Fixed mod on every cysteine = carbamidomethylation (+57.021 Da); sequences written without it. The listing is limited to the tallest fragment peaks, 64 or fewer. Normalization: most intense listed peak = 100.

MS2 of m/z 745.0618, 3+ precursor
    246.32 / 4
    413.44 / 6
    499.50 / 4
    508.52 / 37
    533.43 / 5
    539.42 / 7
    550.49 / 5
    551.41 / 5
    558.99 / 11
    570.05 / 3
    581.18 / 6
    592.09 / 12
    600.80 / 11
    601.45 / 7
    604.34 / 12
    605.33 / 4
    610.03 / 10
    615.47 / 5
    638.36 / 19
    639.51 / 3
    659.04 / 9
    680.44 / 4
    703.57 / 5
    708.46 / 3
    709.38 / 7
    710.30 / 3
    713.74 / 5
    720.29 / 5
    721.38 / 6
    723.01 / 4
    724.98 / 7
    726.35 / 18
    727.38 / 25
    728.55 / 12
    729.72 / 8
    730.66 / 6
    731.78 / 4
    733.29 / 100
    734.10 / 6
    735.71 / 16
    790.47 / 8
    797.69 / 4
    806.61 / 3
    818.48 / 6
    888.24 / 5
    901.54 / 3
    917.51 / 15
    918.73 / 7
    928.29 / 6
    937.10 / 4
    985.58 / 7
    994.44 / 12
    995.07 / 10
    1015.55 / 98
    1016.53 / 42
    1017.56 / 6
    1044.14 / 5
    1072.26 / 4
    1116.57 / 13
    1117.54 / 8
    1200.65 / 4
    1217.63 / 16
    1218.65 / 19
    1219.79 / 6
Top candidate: YSKPDGGIVVTTPQSVATADVK
Estimated probability: 0.99
Calculated mass: 2232.1638 Da; Precursor mass error: -0.1 ppm; Bonds covered: 11 of 21; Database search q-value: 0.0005; From protein: Cytosolic Fe-S cluster assembly factor CFD1 (CFD1, P40558); Residues: 155-176; Protein's organism: Saccharomyces cerevisiae; Neutral mass: 2232.164 Da
Ions assigned:
  246.32 y2
  508.52 y10(2+)
  533.43 y5
  558.99 y11(2+)
  604.34 y6
  605.33 y6 M+1
  610.03 b12(2+)
  659.04 y13(2+)
  708.46 y14(2+)
  790.47 y8
  818.48 b8
  917.51 b9
  937.10 b19(2+)
  994.44 b20(2+)
  1015.55 y10
  1044.14 b21(2+)
  1116.57 y11
  1217.63 y12
  1218.65 b12
  1219.79 b12 M+1

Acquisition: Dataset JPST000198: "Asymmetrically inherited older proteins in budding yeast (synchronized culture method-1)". Taxon: Saccharomyces cerevisiae. Conditions of this sample: material: mother cells; treatment: alpha-factor synchronization; time: one cell cycle after G1 release; fraction: fraction 10. The proteins were cleaved with trypsin. Source instrument: LTQ Orbitrap. Expect fragment mass errors of up to 0.5 m/z.